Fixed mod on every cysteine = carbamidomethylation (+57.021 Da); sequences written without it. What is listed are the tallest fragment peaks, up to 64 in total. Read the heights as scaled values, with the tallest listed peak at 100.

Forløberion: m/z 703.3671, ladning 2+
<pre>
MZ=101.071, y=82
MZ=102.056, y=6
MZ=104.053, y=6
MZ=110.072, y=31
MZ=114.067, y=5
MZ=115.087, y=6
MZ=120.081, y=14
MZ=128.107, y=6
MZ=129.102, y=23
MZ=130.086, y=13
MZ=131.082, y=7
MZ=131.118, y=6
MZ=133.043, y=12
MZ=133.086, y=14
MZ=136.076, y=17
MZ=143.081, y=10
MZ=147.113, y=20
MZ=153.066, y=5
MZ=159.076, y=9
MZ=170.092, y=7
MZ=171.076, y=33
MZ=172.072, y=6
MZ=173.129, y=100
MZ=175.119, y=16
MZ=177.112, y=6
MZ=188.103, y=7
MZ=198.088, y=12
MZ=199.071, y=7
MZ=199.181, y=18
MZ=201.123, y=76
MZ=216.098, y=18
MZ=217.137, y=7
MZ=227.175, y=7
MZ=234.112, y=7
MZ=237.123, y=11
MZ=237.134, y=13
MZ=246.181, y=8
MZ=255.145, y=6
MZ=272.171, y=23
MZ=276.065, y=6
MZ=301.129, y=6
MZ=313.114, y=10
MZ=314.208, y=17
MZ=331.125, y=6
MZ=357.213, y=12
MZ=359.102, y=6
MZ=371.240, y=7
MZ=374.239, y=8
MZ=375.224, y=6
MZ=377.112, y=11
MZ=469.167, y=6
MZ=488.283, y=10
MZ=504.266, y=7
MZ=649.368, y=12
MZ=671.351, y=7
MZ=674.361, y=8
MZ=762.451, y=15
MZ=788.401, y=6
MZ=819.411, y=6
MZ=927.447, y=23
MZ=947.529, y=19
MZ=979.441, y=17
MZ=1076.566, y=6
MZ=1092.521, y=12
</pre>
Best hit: TVIICDTVEEVK
Certainty: 99%
Other possibilities: none
Formula: C60H104N14O22S
Calculated mass: 1404.7170 Da
Error: +1.9 ppm
Intensity explained: 38%
Bond coverage: 8 of 11
Protein match: Lactoperoxidase (Lpo, A0ABK0KX43)
Position in protein: 87-98
Protein's organism: Rattus norvegicus
Neutral mass: 1404.720 Da
Fragment ions: 102.06 imm. E | 129.10 y(1)-H2O+ | 130.09 y(1)-NH3+ | 133.04 imm. C(cam) | 147.11 y(1)+ | 173.13 a(2)+ | 201.12 b(2)+ | 246.18 y(2)+ | 314.21 b(3)+ | 357.21 y(3)-H2O+ | 359.10 CDT-H2O internal | 375.22 y(3)+ | 377.11 CDT internal | 504.27 y(4)+ | 819.41 y(7)+ | 979.44 y(8)+ | 1092.52 y(9)+

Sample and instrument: The sample was obtained from Rattus norvegicus. The sample: method: nanoLC-MS/MS, data-dependent acquisition, label-free. Proteins were subjected to digestion with trypsin.